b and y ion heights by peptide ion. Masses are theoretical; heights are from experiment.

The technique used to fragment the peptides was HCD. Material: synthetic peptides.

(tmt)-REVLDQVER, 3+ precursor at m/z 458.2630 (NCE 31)
- 175.119/360 (y1)
- 193.639/50 (b1(2+))
- 258.161/80 (b2(2+))
- 304.162/110 (y2)
- 307.695/40 (b3(2+))
- 364.237/80 (b4(2+))
- 403.230/90 (y3)
- 421.750/999 (b5(2+))
- 485.780/440 (b6(2+))
- 531.289/519 (y4)
- 535.314/140 (b7(2+))
- 599.835/330 (b8(2+))
- 646.315/400 (y5)
- 759.400/180 (y6)
- 842.493/50 (b5)
- 858.468/100 (y7)
- 970.552/80 (b6)
- 987.511/50 (y8)

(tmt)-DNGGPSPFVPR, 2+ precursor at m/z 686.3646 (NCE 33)
- 175.119/732 (y1)
- 272.172/999 (y2)
- 345.197/848 (b1)
- 371.240/139 (y3)
- 459.240/314 (b2)
- 516.262/244 (b3)
- 573.283/476 (b4)
- 615.361/302 (y5)
- 670.336/46 (b5)
- 702.393/70 (y6)
- 757.368/779 (b6)
- 799.446/186 (y7)
- 856.468/139 (y8)
- 913.489/209 (y9)
- 1001.489/558 (b8)
- 1027.532/523 (y10)
- 1100.557/511 (b9)

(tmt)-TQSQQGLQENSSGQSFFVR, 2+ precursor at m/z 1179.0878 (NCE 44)
- 175.119/949 (y1)
- 274.187/130 (y2)
- 331.218/999 (b1)
- 421.256/120 (y3)
- 459.276/809 (b2)
- 546.308/509 (b3)
- 568.324/100 (y4)
- 655.356/130 (y5)
- 674.367/529 (b4)
- 802.426/410 (b5)
- 840.436/140 (y7)
- 842.408/130 (y15(2+))
- 859.447/569 (b6)
- 972.531/220 (b7)
- 1014.500/120 (y9)
- 1100.590/120 (b8)
- 1128.543/160 (y10)
- 1229.632/70 (b9)
- 1257.586/70 (y11)
- 1385.644/40 (y12)
- 1555.750/60 (y14)

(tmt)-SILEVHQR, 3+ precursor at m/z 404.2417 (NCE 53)
- 175.119/240 (y1)
- 220.622/40 (y3(2+))
- 303.178/150 (y2)
- 317.202/999 (b1)
- 430.286/300 (b2)
- 440.236/60 (y3)
- 539.305/10 (y4)
- 543.370/50 (b3)
- 672.413/10 (b4)

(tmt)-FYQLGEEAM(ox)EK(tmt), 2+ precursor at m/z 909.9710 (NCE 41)
- 376.276/460 (y1)
- 377.239/999 (b1)
- 505.318/250 (y2)
- 540.302/649 (b2)
- 652.354/10 (y3)
- 668.361/829 (b3)
- 781.445/200 (b4)
- 838.466/170 (b5)
- 967.509/230 (b6)
- 1096.551/160 (b7)
- 1167.588/60 (b8)

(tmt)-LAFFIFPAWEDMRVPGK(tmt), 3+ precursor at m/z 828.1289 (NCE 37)
- 265.679/40 (y3(2+))
- 343.254/999 (b1)
- 376.276/270 (y1)
- 393.263/40 (y5(2+))
- 414.291/529 (b2)
- 433.297/80 (y2)
- 458.784/989 (y6(2+))
- 516.297/80 (y7(2+))
- 530.350/859 (y3)
- 561.360/539 (b3)
- 580.818/10 (y8(2+))
- 629.418/230 (y4)
- 673.858/30 (y9(2+))
- 708.428/729 (b4)
- 757.903/310 (y11(2+))
- 785.519/20 (y5)
- 821.512/569 (b5)
- 831.437/200 (y12(2+))
- 887.979/70 (y13(2+))
- 916.560/290 (y6)
- 927.484/70 (b13(2+))
- 961.513/90 (y14(2+))
- 968.581/390 (b6)
- 977.018/10 (b14(2+))
- 1031.587/50 (y7)
- 1035.048/70 (y15(2+))
- 1065.633/10 (b7)
- 1136.671/70 (b8)
- 1160.630/40 (y8)
- 1322.750/20 (b9)
- 1346.709/50 (y9)
- 1417.746/60 (y10)
- 1514.799/370 (y11)
- 1566.819/40 (b11)
- 1661.867/120 (y12)
- 1774.951/40 (y13)
- 1922.020/20 (y14)

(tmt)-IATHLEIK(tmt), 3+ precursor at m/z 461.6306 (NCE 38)
- 326.703/649 (b4(2+))
- 343.254/130 (b1)
- 376.276/599 (y1)
- 383.245/110 (b5(2+))
- 414.291/340 (b2)
- 434.776/40 (y5(2+))
- 447.766/150 (b6(2+))
- 489.360/579 (y2)
- 515.339/999 (b3)
- 618.402/559 (y3)
- 652.398/230 (b4)
- 731.486/210 (y4)
- 894.525/10 (b6)

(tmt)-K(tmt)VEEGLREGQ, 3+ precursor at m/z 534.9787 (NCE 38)
- 147.076/423 (y1)
- 204.098/269 (y2)
- 294.218/577 (b1(2+))
- 333.140/38 (y3)
- 343.752/307 (b2(2+))
- 408.273/692 (b3(2+))
- 472.794/538 (b4(2+))
- 489.242/77 (y4)
- 501.305/999 (b5(2+))
- 557.847/730 (b6(2+))
- 587.428/38 (b1)
- 602.326/77 (y5)
- 659.347/653 (y6)
- 728.930/38 (b9(2+))
- 788.390/307 (y7)
- 917.432/230 (y8)
- 1016.501/230 (y9)